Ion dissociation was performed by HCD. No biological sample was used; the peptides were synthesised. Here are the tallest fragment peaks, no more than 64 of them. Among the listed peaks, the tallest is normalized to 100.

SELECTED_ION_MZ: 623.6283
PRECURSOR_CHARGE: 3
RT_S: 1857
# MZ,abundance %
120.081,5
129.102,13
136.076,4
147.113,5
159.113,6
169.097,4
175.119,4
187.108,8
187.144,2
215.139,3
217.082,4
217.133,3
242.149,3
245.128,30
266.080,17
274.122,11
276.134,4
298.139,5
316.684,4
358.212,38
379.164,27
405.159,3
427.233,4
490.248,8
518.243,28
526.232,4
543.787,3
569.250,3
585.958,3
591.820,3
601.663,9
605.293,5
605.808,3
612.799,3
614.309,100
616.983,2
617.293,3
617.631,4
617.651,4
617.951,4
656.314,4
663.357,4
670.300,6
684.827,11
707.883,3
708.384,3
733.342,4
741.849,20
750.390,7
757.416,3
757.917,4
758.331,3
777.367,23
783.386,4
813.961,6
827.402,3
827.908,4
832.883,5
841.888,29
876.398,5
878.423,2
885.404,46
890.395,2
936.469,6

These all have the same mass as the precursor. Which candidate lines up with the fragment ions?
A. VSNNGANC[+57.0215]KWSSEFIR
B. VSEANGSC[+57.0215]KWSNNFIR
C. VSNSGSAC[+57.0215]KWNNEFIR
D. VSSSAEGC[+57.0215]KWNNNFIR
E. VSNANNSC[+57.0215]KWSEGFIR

VSEANGSC[+57.0215]KWSNNFIR, choice B. b and y ions matched to peaks: 4 for A, 12 for B, 4 for C, 5 for D and 4 for E.

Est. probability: 0.99
Ions assigned:
* 120.08 = F immonium
* 159.11 = a2+
* 169.10 = b2-H2O+
* 175.12 = y1+
* 187.11 = b2+
* 298.14 = b3-H2O+
* 612.80 = y9++
* 617.95 = p-NH3+++
* 656.31 = y10++
* 663.36 = y5+
* 684.83 = y11++
* 733.34 = y12-NH3++
* 741.85 = y12++
* 750.39 = y6+
* 777.37 = y13++
* 832.88 = y14-H2O++
* 841.89 = y14++
* 876.40 = y15-H2O++
* 885.40 = y15++
* 936.47 = y7+